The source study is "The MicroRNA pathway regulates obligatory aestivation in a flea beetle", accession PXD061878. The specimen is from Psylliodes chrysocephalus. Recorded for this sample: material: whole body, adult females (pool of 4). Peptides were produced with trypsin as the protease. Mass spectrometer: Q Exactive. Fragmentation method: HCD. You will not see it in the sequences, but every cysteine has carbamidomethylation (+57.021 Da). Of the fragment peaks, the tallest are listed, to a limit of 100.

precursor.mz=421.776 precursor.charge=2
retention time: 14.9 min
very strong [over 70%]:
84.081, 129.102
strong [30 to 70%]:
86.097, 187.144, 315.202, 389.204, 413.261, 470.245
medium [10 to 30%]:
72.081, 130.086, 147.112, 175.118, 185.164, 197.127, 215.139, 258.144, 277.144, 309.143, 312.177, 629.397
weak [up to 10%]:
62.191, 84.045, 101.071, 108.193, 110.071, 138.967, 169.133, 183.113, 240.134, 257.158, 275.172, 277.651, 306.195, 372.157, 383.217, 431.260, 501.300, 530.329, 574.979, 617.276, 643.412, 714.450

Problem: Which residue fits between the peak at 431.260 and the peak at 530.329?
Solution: Measured gap 99.069 versus residue mass 99.068: a match to valine (V).

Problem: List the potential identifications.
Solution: KALVGVQK [99%]

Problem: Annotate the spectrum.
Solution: 147.11: y1+, 275.17: y2+, 431.26: y4+, 530.33: y5+, 643.41: y6+, 714.45: y7+, 129.10: y1-H2O+, 130.09: y1-NH3+, 258.14: y2-NH3+, 257.16: y5-NH3++, 183.11: b2-NH3+, 413.26: precursor-NH3++, 72.08: imm V, 84.05: imm Q-NH3, 84.08: imm K-NH3, 86.10: imm L/I, 101.07: imm Q

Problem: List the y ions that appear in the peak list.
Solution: y1, y2, y4, y5, y6 and y7.

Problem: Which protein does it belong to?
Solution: ADF-H domain-containing protein (PSYICH_LOCUS6932, A0A9P0CVM0), residues 116 to 123.